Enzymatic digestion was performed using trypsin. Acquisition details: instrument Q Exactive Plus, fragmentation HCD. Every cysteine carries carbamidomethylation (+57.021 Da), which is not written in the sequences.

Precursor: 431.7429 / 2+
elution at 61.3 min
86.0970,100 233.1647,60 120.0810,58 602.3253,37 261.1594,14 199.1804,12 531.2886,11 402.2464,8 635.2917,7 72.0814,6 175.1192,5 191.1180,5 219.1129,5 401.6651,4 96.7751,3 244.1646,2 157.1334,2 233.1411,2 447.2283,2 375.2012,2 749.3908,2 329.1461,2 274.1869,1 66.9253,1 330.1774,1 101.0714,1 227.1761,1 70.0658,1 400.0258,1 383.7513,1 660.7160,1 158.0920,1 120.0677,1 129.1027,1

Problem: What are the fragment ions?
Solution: imm L/I (86.0970); a2 (233.1647); imm F (120.0810); y5 (602.3253); b2 (261.1594); y4 (531.2886); y3 (402.2464); imm V (72.0814); y1 (175.1192); FA-CO internal (191.1180); FA internal (219.1129); y6^2 (375.2012); y6 (749.3908); AEQ internal (329.1461); y2 (274.1869); imm Q (101.0714); y1-NH3 (158.0920)

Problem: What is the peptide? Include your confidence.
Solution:
1) LFAEQVR (confidence 0.99)

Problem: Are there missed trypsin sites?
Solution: None.

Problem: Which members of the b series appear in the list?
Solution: b2.

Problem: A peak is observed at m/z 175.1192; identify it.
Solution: The ion observed at m/z 175.1192 is y1. It represents the last residue (R), charge 1+.